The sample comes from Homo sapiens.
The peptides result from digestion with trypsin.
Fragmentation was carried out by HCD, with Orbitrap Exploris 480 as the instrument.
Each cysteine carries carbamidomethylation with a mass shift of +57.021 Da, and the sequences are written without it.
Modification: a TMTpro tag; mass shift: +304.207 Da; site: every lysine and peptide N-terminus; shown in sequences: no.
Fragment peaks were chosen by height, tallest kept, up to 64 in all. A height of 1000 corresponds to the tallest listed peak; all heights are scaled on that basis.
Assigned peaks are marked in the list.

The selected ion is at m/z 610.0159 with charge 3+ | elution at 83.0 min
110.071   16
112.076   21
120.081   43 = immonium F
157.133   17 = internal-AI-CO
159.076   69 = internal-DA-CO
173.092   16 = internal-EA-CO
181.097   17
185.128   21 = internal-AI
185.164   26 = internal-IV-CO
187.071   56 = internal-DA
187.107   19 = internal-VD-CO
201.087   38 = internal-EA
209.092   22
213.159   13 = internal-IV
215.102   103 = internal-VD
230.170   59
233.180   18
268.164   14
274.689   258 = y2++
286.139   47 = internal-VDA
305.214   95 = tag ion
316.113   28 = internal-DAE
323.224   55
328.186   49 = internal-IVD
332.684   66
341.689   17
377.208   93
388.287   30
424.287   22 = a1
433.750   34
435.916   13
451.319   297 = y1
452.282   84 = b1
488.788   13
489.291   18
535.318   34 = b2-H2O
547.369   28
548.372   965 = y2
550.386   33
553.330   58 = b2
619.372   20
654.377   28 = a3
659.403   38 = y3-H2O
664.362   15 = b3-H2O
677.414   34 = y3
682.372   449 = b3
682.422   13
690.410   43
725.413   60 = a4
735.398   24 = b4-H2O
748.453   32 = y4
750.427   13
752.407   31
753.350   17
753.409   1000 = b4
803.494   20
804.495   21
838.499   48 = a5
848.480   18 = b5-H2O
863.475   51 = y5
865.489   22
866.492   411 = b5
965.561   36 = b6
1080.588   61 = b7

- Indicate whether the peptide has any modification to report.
  Nope.

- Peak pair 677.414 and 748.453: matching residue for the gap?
  Difference 71.039, in line with alanine (A) (residue mass 71.037).

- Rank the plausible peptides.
  FTEAIVDAEPK (confidence 0.99)

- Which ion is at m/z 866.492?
  mz=866.492; ion=b5; description=the first 5 residues (FTEAI), charge 1+

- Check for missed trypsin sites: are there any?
  No missed cleavages.

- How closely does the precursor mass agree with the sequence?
  The m/z should be 610.0164 in theory, so the error is -0.9 ppm.